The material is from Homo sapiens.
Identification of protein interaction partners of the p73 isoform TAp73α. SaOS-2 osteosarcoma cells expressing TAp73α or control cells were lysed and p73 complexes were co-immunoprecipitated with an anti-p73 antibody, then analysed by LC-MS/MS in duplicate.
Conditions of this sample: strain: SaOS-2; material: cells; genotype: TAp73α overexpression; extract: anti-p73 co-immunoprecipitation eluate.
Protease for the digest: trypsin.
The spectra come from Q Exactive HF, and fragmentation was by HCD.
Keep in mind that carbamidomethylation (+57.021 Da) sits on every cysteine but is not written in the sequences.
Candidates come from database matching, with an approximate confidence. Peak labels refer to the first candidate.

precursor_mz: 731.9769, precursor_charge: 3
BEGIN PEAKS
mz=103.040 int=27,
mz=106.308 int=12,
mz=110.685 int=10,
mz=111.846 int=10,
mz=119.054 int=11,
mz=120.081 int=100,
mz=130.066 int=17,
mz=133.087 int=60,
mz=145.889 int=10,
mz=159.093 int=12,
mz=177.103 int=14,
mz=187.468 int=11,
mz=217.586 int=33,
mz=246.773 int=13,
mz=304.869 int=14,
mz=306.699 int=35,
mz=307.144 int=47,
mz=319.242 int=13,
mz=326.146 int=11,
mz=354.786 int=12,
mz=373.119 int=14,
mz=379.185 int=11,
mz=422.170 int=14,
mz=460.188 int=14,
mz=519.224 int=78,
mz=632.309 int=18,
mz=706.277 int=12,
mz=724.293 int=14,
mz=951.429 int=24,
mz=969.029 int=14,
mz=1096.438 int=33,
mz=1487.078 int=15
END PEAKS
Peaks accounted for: 307.144 -> y2 +CK, 422.170 -> y3 +D, 519.224 -> y4 +P, 632.309 -> y5 +L, 951.429 -> y8 +GFD, 326.146 -> b5, 724.293 -> b9, 1096.438 -> b12 +WAD, 706.277 -> b9-H2O, 373.119 -> internal PDC, 120.081 -> imm. F, 159.093 -> imm. W
Best candidate: GGPGGGPDEWADFGFDLPDCK
Match confidence: highly likely
Competing matches: none
Modifications: only the fixed ones | Error: -0.9 ppm | Cleavages seen: 8 of 20 | Taxon: Homo sapiens | Stretches of unproven order: G1-G5, G6-E9, W10-D12, G14-D16, C20-K21